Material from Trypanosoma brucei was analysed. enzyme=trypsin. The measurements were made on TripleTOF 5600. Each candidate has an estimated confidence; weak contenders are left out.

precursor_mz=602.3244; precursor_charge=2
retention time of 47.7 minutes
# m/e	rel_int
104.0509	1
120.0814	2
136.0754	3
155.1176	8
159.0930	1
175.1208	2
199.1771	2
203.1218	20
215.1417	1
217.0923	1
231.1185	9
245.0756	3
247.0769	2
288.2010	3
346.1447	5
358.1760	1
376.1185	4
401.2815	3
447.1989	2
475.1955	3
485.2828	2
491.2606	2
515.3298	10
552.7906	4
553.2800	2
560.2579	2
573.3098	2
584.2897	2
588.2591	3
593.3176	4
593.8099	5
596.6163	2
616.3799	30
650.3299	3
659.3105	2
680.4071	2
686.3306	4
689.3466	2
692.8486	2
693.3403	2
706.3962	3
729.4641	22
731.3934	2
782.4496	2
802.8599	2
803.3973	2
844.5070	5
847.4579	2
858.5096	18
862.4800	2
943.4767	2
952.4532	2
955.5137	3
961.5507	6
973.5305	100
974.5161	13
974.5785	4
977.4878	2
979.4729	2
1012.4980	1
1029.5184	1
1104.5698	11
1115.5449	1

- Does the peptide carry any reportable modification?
  None to report.

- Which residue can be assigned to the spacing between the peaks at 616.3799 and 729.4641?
  The gap is 113.0842, which matches leucine or isoleucine (L/I), residue mass 113.0841.

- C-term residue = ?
  Arginine, written R.

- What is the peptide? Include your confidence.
  VMDELTNLLR (prob. 99%)

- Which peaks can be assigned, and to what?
  immonium M 104.0509
y1 175.1208
a2 203.1218
int. LT 215.1417
b2 231.1185
int. DE 245.0756
int. MD 247.0769
y2 288.2010
b3 346.1447
int. MDE 376.1185
y3 401.2815
a4 447.1989
b4 475.1955
y4 515.3298
y9++ 552.7906
b5 588.2591
precursor-H2O++ 593.3176
precursor-NH3++ 593.8099
y5 616.3799
y6 729.4641
y7 858.5096
y8-H2O 955.5137
y8 973.5305
b9-NH3 1012.4980
b9 1029.5184
y9 1104.5698

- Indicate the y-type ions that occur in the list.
  y1, y2, y3, y4, y5, y6, y7, y8 and y9.

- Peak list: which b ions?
  b2, b3, b4, b5 and b9.

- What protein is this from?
  Branch point binding protein, putative (Tb10.6k15.1000, Q38A35), residues 92 to 101.